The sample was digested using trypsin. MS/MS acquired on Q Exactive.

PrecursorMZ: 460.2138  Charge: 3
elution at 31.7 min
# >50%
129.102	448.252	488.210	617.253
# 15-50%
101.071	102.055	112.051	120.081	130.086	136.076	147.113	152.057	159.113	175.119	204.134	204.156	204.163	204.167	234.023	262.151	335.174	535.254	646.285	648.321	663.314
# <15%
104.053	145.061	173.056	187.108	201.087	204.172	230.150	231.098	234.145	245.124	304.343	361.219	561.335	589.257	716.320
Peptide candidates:
#1 RSEDEVQAEMGK	almost certain
Matched intensity: 53% | Backbone bonds with an ion: 7 of 11 | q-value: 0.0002 | Measured neutral mass: 1377.620 Da | Stretches of unproven order: R1-D4, A8-E9
Peak assignments:
- 617.253: b5
- 129.102: y1-H2O
- 488.210: b4
- 102.055: immonium E
- 204.134: y2
- 335.174: y3
- 147.113: y1
- 646.285: y6-NH3
- 130.086: y1-NH3
- 101.071: immonium Q
- 535.254: y5
- 663.314: y6
- 716.320: b6
- 589.257: a5
- 104.053: immonium M
- 187.108: y2-NH3